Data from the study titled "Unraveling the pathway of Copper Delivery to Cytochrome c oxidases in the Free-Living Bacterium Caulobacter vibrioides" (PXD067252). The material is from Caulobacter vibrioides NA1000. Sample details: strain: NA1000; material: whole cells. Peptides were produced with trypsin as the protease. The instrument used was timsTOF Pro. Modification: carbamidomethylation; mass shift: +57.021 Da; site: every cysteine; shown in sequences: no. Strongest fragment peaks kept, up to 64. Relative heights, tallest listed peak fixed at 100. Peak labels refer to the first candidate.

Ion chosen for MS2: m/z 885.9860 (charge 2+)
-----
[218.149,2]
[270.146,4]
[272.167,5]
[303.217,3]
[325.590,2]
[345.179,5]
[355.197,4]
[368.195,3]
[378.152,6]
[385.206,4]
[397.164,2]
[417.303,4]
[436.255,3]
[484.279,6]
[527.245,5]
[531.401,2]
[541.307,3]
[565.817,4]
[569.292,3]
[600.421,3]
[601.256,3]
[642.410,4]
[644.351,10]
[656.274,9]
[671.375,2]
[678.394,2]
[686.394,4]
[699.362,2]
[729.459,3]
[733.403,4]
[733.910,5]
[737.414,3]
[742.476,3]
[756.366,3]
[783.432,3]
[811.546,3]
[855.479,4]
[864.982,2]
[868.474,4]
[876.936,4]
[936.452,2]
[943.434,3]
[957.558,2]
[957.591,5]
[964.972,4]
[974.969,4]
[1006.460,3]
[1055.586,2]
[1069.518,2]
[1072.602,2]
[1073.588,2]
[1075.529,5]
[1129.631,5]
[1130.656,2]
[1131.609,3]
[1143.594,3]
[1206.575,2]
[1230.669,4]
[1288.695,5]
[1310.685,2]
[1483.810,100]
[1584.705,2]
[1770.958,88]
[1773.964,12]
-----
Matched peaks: 303.22 [y2 +RK]; 600.42 [y5 +AII]; 729.46 [y6 +E]; 957.56 [y8 +EV]; 1072.60 [y9 +D]; 1129.63 [y10 +G]; 1230.67 [y11 +T]; 644.35 [y12 2+ +G]; 1483.81 [y14 +PV]; 385.21 [b4]; 484.28 [b5 +V]; 541.31 [b6 +G]; 699.36 [b8 +TG]; 943.43 [b10 +DE]; 1055.59 [y9-NH3]; 733.40 [y14-H2O 2+]; 733.91 [y14-NH3 2+]; 783.43 [y15-NH3 2+]; 270.15 [b3-H2O]; 671.38 [a8]; 1770.96 [prec]; 355.20 [internal PVGT]; 527.25 [internal PVGTGD]
Best hit: STVPVGTGDEVEAIIRK (firm, 99%)
Modifications: none; Chemical formula: C76H131N21O27; Precursor error: +2.9 ppm; Share of listed intensity explained: 65%; Bonds covered: 11 of 16; Precursor neutral mass: 1769.957 Da